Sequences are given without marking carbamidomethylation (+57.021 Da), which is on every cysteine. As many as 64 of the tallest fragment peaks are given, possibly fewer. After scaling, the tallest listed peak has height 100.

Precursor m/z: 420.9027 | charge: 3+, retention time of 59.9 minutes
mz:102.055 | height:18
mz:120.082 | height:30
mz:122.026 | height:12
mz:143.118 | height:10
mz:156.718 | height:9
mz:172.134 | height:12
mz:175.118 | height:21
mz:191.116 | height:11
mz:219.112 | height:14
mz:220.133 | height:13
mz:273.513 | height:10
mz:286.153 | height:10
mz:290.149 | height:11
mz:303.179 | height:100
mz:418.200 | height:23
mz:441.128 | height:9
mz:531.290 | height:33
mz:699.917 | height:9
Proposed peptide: FALVAEVLDQR
Estimated confidence: almost certain, 99%
Modifications: none | Precursor error: -0.9 ppm | Bond coverage: 5 of 10 | Organism: Mycobacterium tuberculosis | Observed mass: 1259.686 Da | Residues whose order the peaks leave open: F1-A2, L3-V7
Matched peaks: {"102.055": "imm(E)", "120.082": "imm(F)", "175.118": "y1", "191.116": "a2", "219.112": "b2", "286.153": "y2-NH3", "303.179": "y2", "418.200": "y3", "531.290": "y4"}

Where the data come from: The sample originates from Mycobacterium tuberculosis. Recorded for this sample: material: cells; medium: Middlebrook 7H9 with OADC; extract: whole-cell lysate, in-gel trypsin digest. Proteins were proteolysed with trypsin. The peptides were measured on Q Exactive.